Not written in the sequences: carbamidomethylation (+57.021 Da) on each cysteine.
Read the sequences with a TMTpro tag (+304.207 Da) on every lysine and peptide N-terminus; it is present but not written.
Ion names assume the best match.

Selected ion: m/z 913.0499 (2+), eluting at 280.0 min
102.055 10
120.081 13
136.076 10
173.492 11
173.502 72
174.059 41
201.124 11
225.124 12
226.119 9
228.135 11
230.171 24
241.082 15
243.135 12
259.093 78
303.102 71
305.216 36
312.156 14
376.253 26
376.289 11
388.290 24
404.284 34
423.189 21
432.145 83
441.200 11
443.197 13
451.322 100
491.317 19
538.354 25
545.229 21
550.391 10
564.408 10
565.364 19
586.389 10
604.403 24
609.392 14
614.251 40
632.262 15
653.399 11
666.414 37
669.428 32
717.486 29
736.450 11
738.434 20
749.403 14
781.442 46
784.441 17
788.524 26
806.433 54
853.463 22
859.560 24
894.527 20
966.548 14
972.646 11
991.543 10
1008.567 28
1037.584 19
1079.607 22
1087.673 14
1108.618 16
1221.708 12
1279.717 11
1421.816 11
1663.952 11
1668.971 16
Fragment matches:
- y1, 451.32
- y2, 538.35
- y3, 609.39
- y4, 738.43
- y5, 853.46
- y6, 966.55
- y7, 1037.58
- y8, 1108.62
- y9, 1221.71
- y11, 1421.82
- b1, 404.28
- b2, 491.32
- b3, 604.40
- b4, 717.49
- b5, 788.52
- b6, 859.56
- b7, 972.65
- b8, 1087.67
- b3-H2O, 586.39
- a1, 376.29
- Imm-E, 102.06
- tag ion, 305.22
Leading candidate: VSILAAIDEASK
Probability: 99%
Alternatives: n/a
Mods: only the fixed ones
Formula: C69[13C]14H143N15[15N]4O25
Monoisotopic mass: 1824.0854 Da
Error: -0.1 ppm
Share of listed intensity explained: 33%
Bonds covered: 11 of 11
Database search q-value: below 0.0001
Organism: Bos taurus
Neutral mass: 1824.085 Da

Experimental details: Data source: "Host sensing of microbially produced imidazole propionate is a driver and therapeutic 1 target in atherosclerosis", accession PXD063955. Species: Mus musculus. The study tests whether the microbial metabolite imidazole propionate (ImP) drives atherosclerosis through the imidazoline-1 receptor in myeloid cells. Mouse bone marrow-derived macrophages and embryonic fibroblasts were treated in vitro with or without ImP (10 µM), with or without the receptor antagonist AGN192403, for 3 h, then analysed by proteomics and phosphoproteomics. Protease used: trypsin. MS2 spectra: HCD, acquired on Orbitrap Fusion.